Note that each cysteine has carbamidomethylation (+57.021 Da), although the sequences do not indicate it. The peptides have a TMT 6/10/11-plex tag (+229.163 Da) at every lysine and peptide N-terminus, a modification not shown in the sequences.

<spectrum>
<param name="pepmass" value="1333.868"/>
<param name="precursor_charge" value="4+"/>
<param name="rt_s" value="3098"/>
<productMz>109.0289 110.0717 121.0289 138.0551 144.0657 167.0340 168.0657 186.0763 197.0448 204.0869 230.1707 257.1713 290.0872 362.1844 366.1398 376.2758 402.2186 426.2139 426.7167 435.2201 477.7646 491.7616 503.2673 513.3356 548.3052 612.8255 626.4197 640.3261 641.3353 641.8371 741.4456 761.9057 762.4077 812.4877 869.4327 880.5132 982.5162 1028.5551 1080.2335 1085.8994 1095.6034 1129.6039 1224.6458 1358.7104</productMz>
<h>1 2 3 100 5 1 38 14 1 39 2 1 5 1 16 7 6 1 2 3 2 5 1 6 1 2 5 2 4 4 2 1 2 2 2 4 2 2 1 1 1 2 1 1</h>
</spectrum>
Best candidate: no reliable match
Precursor neutral mass: 5331.443 Da

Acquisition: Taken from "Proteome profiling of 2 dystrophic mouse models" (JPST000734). Sample origin: Mus musculus. Sample conditions: strain: C57BL/6 background; material: tibialis anterior muscle; health: mixed: healthy and Duchenne muscular dystrophy models; multiplexed genotypes: wild type, mdx, mdx52 (3 mice each); fraction: IEF fraction 27. Proteolysis was carried out with trypsin. Tandem mass spectra were obtained on Q Exactive by means of HCD fragmentation.